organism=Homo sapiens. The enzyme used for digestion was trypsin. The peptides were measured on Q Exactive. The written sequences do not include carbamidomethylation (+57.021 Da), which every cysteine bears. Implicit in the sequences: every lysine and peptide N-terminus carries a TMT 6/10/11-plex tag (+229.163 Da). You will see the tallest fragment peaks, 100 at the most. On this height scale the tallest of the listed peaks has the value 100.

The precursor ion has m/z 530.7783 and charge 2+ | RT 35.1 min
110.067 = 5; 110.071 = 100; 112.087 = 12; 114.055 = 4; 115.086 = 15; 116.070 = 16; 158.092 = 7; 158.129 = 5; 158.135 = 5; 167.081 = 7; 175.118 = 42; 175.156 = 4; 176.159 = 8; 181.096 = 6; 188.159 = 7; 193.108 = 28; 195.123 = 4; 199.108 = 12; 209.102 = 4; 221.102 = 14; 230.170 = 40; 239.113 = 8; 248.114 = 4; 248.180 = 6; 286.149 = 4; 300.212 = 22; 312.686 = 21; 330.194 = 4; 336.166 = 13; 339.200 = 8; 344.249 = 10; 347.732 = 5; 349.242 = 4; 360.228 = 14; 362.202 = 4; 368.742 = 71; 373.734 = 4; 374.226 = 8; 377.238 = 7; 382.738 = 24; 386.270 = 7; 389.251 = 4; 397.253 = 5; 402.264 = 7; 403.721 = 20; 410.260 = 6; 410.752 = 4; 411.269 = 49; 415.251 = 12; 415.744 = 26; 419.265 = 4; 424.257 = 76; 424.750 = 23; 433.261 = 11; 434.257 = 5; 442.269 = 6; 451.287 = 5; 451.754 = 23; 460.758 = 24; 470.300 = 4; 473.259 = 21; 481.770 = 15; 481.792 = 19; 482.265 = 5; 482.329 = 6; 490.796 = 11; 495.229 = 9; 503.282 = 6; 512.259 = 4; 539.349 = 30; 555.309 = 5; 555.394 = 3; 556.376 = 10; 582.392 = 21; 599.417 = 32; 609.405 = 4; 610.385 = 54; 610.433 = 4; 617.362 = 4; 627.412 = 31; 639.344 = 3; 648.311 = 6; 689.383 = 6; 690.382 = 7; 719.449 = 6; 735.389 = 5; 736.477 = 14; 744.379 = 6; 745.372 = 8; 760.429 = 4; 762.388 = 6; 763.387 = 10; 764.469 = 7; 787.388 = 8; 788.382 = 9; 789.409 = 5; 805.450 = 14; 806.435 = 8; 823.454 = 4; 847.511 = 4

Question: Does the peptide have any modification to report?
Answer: Yes - phosphorylation on T6.

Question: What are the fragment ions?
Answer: 116.070 (y1) | 386.270 (b1) | 556.376 (b3) | 627.412 (b4) | 764.469 (b5) | 382.738 (b5++) | 199.108 (y2-H3PO4) | 336.166 (y3-H3PO4) | 482.329 (b2-NH3) | 539.349 (b3-NH3) | 609.405 (b4-H2O) | 610.385 (b4-NH3) | 373.734 (b5-H2O++) | 374.226 (b5-NH3++) | 847.511 (b6-H3PO4) | 424.257 (b6-H3PO4++) | 599.417 (a4) | 736.477 (a5) | 481.792 (parent-H3PO4++) | 110.071 (immonium H) | 112.087 (immonium R-NH3) | 230.170 (tag ion)

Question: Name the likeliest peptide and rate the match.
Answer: RLGAHT(+79.97)P - 95%

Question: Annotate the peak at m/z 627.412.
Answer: Ion b4 is the peak at m/z 627.412: the first 4 residues (RLGA), charge 1+.